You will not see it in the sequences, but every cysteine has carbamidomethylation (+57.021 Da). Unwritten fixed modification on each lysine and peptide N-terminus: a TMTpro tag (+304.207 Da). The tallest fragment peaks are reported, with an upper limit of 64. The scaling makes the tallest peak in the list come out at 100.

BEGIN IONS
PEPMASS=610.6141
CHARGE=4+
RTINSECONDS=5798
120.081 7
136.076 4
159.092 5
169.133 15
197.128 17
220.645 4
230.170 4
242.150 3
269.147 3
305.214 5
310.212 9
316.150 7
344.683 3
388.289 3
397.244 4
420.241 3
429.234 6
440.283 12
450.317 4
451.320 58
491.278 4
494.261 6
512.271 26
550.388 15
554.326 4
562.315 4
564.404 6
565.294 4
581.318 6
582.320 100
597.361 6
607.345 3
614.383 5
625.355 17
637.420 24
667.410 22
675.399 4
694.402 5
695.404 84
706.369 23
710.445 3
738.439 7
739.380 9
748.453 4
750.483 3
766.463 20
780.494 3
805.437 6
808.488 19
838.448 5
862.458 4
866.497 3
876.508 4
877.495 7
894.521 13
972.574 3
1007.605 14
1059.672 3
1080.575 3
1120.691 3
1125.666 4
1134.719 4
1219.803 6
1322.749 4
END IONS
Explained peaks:
* 451.32 = y1 +K
* 550.39 = y2 +V
* 637.42 = y3 +S
* 766.46 = y4 +E
* 894.52 = y5 +Q
* 1007.61 = y6 +L
* 1120.69 = y7 +I
* 1322.75 = y9 +SD
* 582.32 = b2 +YN
* 695.40 = b3 +I
* 808.49 = b4 +I
* 748.45 = y4-H2O
* 876.51 = y5-H2O
* 877.50 = y5-NH3
* 565.29 = b2-NH3
* 440.28 = a1
* 554.33 = a2
* 667.41 = a3
* 780.49 = a4
* 169.13 = internal PV-CO
* 197.13 = internal PV
* 242.15 = internal LQ
* 310.21 = internal IPV
* 316.15 = internal LSD
* 397.24 = internal PVLS
* 429.23 = internal LSDI
* 512.27 = internal PVLSD
* 625.36 = internal PVLSDI
* 136.08 = imm Y
* 305.21 = cleaved tag
Leading candidate: YNIIPVLSDILQESVK, confident
Modified residues: only the fixed ones | Formula: C100[13C]14H189N21[15N]4O32 | Share of listed intensity explained: 76% | Cleavages seen: 11 of 15 | Observed mass: 2438.427 Da

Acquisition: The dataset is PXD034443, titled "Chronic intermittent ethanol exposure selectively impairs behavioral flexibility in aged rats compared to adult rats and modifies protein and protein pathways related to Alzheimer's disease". The sample comes from Rattus norvegicus. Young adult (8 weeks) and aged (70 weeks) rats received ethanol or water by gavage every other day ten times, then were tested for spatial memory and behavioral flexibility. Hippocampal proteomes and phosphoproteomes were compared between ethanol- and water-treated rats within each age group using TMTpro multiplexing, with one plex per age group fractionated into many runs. Experimental condition: material: hippocampus; time: aged (70 weeks old at start); tmt mix: ethanol gavage and water gavage rats; fraction: 19. Protease: trypsin. The instrument used was Q Exactive HF.